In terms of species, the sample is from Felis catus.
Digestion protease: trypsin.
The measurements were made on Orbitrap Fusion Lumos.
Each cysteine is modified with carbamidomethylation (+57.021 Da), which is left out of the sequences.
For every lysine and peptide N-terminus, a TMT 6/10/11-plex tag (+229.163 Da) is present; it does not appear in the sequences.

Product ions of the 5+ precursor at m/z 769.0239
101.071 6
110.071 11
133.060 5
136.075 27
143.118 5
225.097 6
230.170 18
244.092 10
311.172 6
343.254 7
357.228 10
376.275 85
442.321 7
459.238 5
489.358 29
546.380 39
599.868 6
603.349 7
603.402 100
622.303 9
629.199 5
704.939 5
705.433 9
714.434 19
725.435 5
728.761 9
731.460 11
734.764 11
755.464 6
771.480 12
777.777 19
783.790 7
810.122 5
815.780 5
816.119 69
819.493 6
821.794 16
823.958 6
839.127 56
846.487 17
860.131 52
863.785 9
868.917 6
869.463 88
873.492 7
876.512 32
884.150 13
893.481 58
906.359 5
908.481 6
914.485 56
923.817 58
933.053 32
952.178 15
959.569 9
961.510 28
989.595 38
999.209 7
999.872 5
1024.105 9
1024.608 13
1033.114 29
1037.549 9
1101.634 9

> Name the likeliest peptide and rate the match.
LVVTEVATRPLTQNLLSHEDCYILDQGGLK (prob. 99%)

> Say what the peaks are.
imm(Q) (101.071); imm(H) (110.071); imm(Y) (136.075); SH internal (225.097); whole tag (230.170); DQ internal (244.092); b1 (343.254); y1 (376.275); b2 (442.321); y2 (489.358); y3 (546.380); b9++ (599.868); y4 (603.402); b11++ (704.939); y5-NH3 (714.434); y5 (731.460); b18+++ (734.764); b12++ (755.464); b5 (771.480); b19+++ (777.777); b20+++ (816.119); b13++ (819.493); y6 (846.487); b21+++ (869.463); b14++ (876.512); b22+++ (923.817); b15++ (933.053); y7 (959.569); b23+++ (961.510); b16++ (989.595); b24+++ (999.209); b17-H2O++ (1024.105); b17-H2O++ iso1 (1024.608); b17++ (1033.114); b25+++ (1037.549); b18++ (1101.634)

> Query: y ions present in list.
y1, y2, y3, y4, y5, y6 and y7.

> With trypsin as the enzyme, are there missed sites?
None present.

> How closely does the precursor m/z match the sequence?
We calculate m/z 769.0245, so the error is -0.8 ppm.